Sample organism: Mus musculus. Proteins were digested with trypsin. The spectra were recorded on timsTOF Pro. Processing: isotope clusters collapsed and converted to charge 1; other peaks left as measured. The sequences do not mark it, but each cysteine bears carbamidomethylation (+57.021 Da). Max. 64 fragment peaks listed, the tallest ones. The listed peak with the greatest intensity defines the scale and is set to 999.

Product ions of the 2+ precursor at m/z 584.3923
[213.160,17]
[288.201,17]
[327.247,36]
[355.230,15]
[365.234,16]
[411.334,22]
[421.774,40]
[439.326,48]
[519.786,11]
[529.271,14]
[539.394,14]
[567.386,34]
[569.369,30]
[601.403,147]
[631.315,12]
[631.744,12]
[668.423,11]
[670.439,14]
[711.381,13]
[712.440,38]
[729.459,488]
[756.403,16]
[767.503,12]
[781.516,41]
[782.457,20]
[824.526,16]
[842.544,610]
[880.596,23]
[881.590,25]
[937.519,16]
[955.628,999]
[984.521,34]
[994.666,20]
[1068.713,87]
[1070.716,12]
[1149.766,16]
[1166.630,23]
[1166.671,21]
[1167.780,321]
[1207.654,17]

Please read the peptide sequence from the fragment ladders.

The precursor ion (m/z 584.3923, charge 2+) has a neutral mass of 1166.770 Da.

y ladder, read from the C-terminal end, beginning with water plus a proton (19.018):
y2 288.201: +269.183 = a gap that fits L/I + R (order open)
y? 601.403: +313.202 = an unresolved gap
y? 729.459: +128.056 = Q
y? 842.544: +113.085 = L/I
y? 955.628: +113.084 = L/I
y? 1068.713: +113.085 = L/I
Final y -> MH+: 99.06 = V

b series, reading in from the N-terminus, initial value a proton (1.007):
b2 213.160: +212.153 = a gap that fits L/I + V (order open)
b4 439.326: +226.166 = perhaps L/I + L/I
b5 567.386: +128.060 = Q
b? 781.516: +214.130 = a gap that fits L/I + T (order open)
Step from the last b ion to MH+ less water: 368.25 = an unresolved gap

b 781.516 plus y 288.201 differs from the neutral mass plus two protons by 99.07 = V

Sequence with mass gaps: VLLLQ<214.130>V<269.183>. L = Leu or Ile.

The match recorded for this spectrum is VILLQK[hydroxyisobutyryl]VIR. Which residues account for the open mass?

Gap 214.130 -> K[hydroxyisobutyryl] (214.132)
Gap 269.183 -> IR (269.185)
Total: 1166.775 Da calculated, 1166.770 Da from the precursor.

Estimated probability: 90%
Peak labels: 288.201 (y2); 601.403 (y4); 729.459 (y5); 365.234 (y5²⁺); 842.544 (y6); 421.774 (y6²⁺); 955.628 (y7); 1068.713 (y8); 213.160 (b2); 439.326 (b4); 567.386 (b5); 781.516 (b6); 712.440 (y5-NH3); 411.334 (a4); 539.394 (a5); 1167.780 (prec)